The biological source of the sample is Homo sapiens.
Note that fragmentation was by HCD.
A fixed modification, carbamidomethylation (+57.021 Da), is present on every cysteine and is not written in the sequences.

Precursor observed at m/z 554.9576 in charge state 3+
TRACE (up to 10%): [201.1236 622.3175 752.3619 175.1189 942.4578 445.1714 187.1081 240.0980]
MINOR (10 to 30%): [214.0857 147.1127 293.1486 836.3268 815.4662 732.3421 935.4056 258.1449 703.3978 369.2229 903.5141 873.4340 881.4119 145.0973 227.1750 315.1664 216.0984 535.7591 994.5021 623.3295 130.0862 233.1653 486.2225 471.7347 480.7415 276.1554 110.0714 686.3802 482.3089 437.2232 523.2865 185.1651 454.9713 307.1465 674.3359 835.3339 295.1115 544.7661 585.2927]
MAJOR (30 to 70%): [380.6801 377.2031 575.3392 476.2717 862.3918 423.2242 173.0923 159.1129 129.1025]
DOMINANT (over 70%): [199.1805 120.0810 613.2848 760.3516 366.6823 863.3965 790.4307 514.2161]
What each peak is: 147.1127 = y1 +K, 276.1554 = y2 +E, 377.2031 = y3 +T, 476.2717 = y4 +V, 575.3392 = y5 +V, 703.3978 = y6 +Q, 790.4307 = y7 +S, 903.5141 = y8 +I, 240.0980 = b2 +(-17.03)-QQ, 514.2161 = b4 +HH, 613.2848 = b5 +V, 307.1465 = b5^2, 760.3516 = b6 +F, 380.6801 = b6^2, 873.4340 = b7 +I, 437.2232 = b7^2, 480.7415 = b8^2 +S, 544.7661 = b9^2 +Q, 129.1025 = y1-18, 130.0862 = y1-17, 258.1449 = y2-18, 942.4578 = b8-18, 471.7347 = b8-18^2, 535.7591 = b9-18^2, 585.2927 = b10-18^2, 486.2225 = a4, 201.1236 = int. IS, 216.0984 = int. SQ, 315.1664 = int. SQV, 110.0714 = imm. H, 120.0810 = imm. F
Interpretation: (-17.03)-QQHHVFISQVVTEK
Probability correct: 99%
Other contenders: n/a
Modified residues: cyclisation to pyroglutamate on the N-terminus
Calculated mass: 1661.8526 Da
Taxon: Homo sapiens
Neutral mass: 1661.851 Da
Residues the ladder does not order: Q1-Q2